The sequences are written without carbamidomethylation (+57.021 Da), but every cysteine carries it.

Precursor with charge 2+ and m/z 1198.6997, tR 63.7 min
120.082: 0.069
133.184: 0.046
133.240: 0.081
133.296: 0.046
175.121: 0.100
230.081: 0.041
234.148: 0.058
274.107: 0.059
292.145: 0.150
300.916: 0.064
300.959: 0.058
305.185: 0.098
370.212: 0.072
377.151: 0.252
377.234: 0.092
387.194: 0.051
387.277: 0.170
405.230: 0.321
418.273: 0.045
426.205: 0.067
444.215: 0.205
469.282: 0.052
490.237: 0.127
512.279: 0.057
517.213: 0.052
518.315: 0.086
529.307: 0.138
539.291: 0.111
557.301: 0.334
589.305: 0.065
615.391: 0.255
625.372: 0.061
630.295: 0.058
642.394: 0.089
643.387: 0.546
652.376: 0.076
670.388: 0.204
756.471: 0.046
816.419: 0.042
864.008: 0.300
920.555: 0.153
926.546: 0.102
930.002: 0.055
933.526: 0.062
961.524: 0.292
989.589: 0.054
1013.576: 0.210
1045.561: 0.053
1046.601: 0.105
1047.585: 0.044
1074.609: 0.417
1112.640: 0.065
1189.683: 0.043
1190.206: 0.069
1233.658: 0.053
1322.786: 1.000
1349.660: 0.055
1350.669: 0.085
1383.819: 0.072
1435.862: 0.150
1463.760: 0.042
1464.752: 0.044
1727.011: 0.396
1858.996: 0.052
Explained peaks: 175.12 is y1+, 274.11 is b3+, 292.15 is int. PGH, 387.19 is b4+, 387.28 is y3+, 405.23 is int. LPGH, 426.21 is b5-H2O+, 444.22 is b5+, 529.31 is a6+, 539.29 is b6-H2O+, 557.30 is b6+, 615.39 is y5+, 642.39 is a7+, 652.38 is b7-H2O+, 670.39 is b7+, 864.01 is y16++, 920.56 is y17++, 926.55 is y8+, 933.53 is a10+, 961.52 is b10+, 1013.58 is y9+, 1074.61 is b11+, 1112.64 is y10+, 1189.68 is parent-H2O++, 1322.79 is y12+, 1383.82 is b14+, 1435.86 is y13+, 1727.01 is y16+
Putative peptide: SGELGILPGHIPLVSPVDIDIVR
Estimated probability: 0.99
PTMs: none
Formula: C109H182N28O32
Precursor error: +15.6 ppm
Bonds covered: 13 of 22
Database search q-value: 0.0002
From protein: ATP synthase epsilon chain (atpC, A0A1D2LG01)
Precursor neutral mass: 2395.385 Da
Looks chimeric with: NDFLVSAWLGTM(ox)GCALPGAIASK (2+), giving 230.08 is b2+, 234.15 is y2+, 305.19 is y3+, 377.15 is b3+, 418.27 is y4+, 490.24 is b4+, 589.31 is b5+, 643.39 is y7+, 756.47 is y8+

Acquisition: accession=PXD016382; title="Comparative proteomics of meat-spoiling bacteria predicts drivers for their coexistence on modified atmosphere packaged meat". Digest: trypsin. Mass spectrometer Q Exactive HF-X, fragmentation HCD.